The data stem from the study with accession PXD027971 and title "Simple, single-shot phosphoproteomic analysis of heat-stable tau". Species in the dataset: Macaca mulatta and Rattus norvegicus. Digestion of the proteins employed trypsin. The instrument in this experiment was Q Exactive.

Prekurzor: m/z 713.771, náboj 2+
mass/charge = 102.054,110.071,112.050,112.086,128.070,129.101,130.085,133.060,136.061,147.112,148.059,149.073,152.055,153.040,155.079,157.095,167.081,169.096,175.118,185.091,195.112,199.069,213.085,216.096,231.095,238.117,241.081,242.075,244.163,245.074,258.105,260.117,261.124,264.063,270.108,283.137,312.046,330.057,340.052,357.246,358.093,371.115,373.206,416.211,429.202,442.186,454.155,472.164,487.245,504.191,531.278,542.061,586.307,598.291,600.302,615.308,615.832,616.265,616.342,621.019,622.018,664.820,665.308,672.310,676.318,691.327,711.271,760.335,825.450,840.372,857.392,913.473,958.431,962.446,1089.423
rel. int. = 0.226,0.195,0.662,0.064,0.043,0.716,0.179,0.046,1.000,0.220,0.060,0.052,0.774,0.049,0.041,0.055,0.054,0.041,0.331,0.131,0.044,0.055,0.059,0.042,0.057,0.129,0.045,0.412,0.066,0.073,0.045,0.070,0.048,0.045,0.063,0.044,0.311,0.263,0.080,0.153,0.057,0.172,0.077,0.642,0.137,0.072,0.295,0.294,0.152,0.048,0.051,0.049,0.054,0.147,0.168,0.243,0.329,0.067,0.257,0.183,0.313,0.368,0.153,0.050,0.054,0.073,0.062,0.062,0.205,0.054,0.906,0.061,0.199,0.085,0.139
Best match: S[Phospho]GDETPGSEAPGDK
Certainty: secure
Close rivals: nothing close
Monoisotopic mass: 1425.5297 Da | Cleavages seen: 7 of 13 | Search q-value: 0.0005 | Protein: Heterogeneous nuclear ribonucleoprotein U-like protein 2 (Hnrnpul2, A6HZV0) | Position in protein: 159-172 | Taxon: Rattus norvegicus
Fragment assignments: {"y1": 147.112, "y4": 416.211, "y5": 487.245, "y8": 760.335, "y9": 857.392, "y9^2": 429.202, "y10": 958.431, "b3": 340.052, "y1-18": 129.101, "y1-17": 130.085, "y6-18": 598.291, "y9-17": 840.372, "b3-98": 242.075, "b4-98": 371.115, "b5-98": 472.164, "internal-PGD": 270.108, "internal-PGSEA": 442.186, "imm(E)": 102.054}